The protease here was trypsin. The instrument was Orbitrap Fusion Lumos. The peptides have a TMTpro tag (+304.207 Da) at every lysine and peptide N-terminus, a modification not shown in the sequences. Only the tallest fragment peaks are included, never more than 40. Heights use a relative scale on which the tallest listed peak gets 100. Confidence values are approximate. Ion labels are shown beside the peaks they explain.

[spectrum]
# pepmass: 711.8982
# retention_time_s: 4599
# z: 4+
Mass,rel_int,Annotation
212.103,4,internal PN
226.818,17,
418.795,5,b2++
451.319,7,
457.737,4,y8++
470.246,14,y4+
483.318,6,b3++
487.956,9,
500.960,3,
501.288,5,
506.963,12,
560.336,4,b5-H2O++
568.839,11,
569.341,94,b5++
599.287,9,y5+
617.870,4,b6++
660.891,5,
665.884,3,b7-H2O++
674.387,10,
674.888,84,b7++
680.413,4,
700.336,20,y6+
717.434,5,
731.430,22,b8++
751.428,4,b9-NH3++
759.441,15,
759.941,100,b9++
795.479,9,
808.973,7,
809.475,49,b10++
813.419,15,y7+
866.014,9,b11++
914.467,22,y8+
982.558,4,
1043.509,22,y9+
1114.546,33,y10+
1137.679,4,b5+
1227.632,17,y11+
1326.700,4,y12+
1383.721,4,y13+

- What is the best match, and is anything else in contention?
  VKEGDPNLGVIAETLTEHGTR (prob. 99%)

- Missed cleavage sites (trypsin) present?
  The enzyme failed to cut after K2, giving a count of 1.

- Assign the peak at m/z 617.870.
  You are looking at b6++ at m/z 617.870, which corresponds to the first 6 residues (VKEGDP), charge 2+.